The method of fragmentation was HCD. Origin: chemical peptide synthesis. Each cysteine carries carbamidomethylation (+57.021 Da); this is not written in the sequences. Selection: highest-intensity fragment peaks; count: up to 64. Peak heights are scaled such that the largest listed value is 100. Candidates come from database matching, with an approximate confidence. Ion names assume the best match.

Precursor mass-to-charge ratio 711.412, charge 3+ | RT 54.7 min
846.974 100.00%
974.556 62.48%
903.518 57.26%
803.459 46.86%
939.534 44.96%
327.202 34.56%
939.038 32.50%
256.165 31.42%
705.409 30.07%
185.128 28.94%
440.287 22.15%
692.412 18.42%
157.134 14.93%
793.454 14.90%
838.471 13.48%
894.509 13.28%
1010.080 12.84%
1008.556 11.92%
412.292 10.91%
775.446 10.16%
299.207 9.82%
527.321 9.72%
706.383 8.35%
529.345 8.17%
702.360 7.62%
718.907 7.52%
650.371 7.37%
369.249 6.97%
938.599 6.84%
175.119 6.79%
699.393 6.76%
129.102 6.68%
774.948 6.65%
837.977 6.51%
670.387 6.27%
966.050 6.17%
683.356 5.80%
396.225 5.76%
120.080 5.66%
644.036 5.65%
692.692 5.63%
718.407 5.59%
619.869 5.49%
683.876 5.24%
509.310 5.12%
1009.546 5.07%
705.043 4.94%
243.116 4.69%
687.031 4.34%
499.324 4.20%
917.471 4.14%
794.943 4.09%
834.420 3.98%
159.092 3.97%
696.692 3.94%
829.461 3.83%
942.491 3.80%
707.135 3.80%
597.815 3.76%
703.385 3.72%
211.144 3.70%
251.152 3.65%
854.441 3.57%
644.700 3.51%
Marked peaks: {"y1 +R": 175.119, "y4 +QLL": 529.345, "y5 +Y": 692.412, "y6 +T": 793.454, "y7 +T": 894.509, "y8 +N": 1008.556, "y9^2+ +W": 597.815, "y11^2+ +KI": 718.407, "y12^2+ +I": 774.948, "y13^2+ +G": 803.459, "y14^2+ +S": 846.974, "y15^2+ +L": 903.518, "y16^2+ +A": 939.038, "y17^2+ +A": 974.556, "y18^2+ +A": 1010.080, "b2 +LA": 185.128, "b3 +A": 256.165, "b4 +A": 327.202, "b5 +L": 440.287, "b6 +S": 527.321, "b10": 938.599, "b12^2+ +WN": 619.869, "b13^2+ +T": 670.387, "y6-H2O": 775.446, "y13-NH3^2+": 794.943, "y14-H2O^2+": 837.977, "y14-NH3^2+": 838.471, "y17-NH3^2+": 966.050, "b6-H2O": 509.310, "a2": 157.134, "a4": 299.207, "a5": 412.292, "a6": 499.324, "precursor-H2O^3+": 705.409, "immonium W": 159.092, "y11^2+ isotope": 718.907, "y16^2+ isotope": 939.534}
Best candidate: LAAALSGIKIWNTTYQLLR (firm, 99%)
Modifications: none; Formula: C99H162N26O26; Monoisotopic mass: 2131.2154 Da; Share of listed intensity explained: 84%; Precursor neutral mass: 2131.214 Da; Residues whose order the peaks leave open: K9-I10, Q16-L18